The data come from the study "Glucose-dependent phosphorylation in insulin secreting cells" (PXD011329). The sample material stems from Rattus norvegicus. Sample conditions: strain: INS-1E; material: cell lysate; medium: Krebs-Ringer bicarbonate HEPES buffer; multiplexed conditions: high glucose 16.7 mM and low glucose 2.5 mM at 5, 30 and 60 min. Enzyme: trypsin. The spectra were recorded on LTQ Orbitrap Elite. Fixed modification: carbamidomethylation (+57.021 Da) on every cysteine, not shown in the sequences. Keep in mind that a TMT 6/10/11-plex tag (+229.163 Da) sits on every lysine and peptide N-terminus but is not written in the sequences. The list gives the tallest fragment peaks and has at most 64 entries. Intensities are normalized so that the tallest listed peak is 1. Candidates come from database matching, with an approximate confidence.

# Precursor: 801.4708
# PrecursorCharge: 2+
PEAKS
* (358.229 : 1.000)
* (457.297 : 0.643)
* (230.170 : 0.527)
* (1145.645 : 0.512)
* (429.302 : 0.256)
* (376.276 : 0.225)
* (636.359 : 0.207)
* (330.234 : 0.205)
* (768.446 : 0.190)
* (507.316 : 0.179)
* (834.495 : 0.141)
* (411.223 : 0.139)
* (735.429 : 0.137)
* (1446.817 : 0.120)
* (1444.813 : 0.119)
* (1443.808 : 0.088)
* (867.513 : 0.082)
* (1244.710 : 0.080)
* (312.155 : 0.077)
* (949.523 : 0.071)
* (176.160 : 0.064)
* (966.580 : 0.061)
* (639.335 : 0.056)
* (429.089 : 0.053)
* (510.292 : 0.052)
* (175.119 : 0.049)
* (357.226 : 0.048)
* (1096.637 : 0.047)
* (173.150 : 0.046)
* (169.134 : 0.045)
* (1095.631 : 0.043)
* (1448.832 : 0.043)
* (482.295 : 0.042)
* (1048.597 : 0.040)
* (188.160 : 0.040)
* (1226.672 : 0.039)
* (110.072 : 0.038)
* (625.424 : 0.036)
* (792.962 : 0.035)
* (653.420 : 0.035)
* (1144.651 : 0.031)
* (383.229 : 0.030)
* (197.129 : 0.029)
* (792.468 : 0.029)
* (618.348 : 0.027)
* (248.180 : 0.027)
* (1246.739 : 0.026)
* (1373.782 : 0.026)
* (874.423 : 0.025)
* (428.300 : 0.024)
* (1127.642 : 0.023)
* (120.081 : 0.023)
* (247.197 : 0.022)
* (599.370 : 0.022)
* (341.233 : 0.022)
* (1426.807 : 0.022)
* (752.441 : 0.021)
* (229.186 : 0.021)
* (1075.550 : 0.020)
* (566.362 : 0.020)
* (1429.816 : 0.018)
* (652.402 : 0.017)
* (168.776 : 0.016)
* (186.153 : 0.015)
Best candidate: QVPVDVVEMK 0.99
PTMs: only the fixed ones | Formula: C66[13C]8H126N14[15N]2O20S | Monoisotopic mass: 1600.9264 Da | Precursor error: +0.4 ppm | Backbone bonds with an ion: 9 of 9 | Protein match: Eukaryotic translation initiation factor 3 subunit B (Eif3b, Q4G061) | Protein positions: 536-545 | Organism: Rattus norvegicus | Observed mass: 1600.927 Da | Residues whose order the peaks leave open: none
Identified fragments: 358.229 = b1+; 457.297 = b2+; 230.170 = cleaved tag; 1145.645 = y8+; 429.302 = a2+; 376.276 = y1+; 636.359 = y3+; 330.234 = a1+; 768.446 = b5+; 507.316 = y2+; 834.495 = y5+; 411.223 = internal VPVD; 735.429 = y4+; 867.513 = b6+; 1244.710 = y9+; 312.155 = internal PVD; 949.523 = y6+; 966.580 = b7+; 639.335 = internal PVDVVE; 510.292 = internal PVDVV; 1096.637 = b8+ isotope; 169.134 = internal VP-CO; 1095.631 = b8+; 1048.597 = y7+; 1226.672 = b9+; 625.424 = a4+; 792.962 = parent-NH3++; 653.420 = b4+; 197.129 = internal VP; 792.468 = parent-H2O++; 618.348 = y3-H2O+; 1127.642 = y8-H2O+